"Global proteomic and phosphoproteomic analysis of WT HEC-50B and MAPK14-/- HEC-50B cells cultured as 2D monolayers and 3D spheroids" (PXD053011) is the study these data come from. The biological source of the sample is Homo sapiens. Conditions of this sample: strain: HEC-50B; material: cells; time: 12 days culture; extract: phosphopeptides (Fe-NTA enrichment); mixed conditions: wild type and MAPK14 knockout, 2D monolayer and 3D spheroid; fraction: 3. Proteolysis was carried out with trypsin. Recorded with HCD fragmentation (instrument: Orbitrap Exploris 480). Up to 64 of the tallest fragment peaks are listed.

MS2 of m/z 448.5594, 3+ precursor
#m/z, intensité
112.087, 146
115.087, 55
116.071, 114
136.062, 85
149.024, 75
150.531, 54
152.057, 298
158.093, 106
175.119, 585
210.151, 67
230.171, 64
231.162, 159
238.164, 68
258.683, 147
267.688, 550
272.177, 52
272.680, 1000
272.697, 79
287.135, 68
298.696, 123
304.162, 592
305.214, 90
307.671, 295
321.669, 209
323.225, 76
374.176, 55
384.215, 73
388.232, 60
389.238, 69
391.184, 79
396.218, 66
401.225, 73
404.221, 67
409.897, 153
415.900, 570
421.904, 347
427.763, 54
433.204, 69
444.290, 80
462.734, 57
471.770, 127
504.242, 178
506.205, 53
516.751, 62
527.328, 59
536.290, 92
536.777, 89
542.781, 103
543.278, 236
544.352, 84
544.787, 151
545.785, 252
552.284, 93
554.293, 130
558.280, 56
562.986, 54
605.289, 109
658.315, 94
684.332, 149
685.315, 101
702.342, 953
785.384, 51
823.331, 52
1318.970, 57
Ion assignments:
y1 +R	175.12
y2 +E	304.16
y3 +E	433.20
y4 +A	504.24
y5 +T	605.29
y6 +P	702.34
b1(2+) +[TMTpro]-R	231.16
b2(2+) +T[Phospho]	321.67
y1-NH3	158.09
y2-NH3	287.14
y6-H2O	684.33
y6-NH3	685.32
y7-H3PO4	785.38
b2-H3PO4	544.35
b2-H3PO4(2+)	272.68
b6-H3PO4(2+)	471.77
b7-H3PO4(2+)	536.29
prec-H3PO4(3+)	415.90
Imm-R-NH3	112.09
intact tag	305.21
Proposed peptides:
1. [TMTpro]-RT[Phospho]PTAEER: very high, 99%
Modified residues: a TMTpro tag on the N-terminus and phosphorylation on T2
Chemical formula: C46[13C]7H92N15[15N]2O21P
Calculated mass: 1342.6567 Da
Mass error: -0.2 ppm
Matched intensity: 52%
Bonds covered: 7 of 7
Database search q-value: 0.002
Species: Homo sapiens
Precursor neutral mass: 1342.656 Da
Order not fixed by the main ion series: none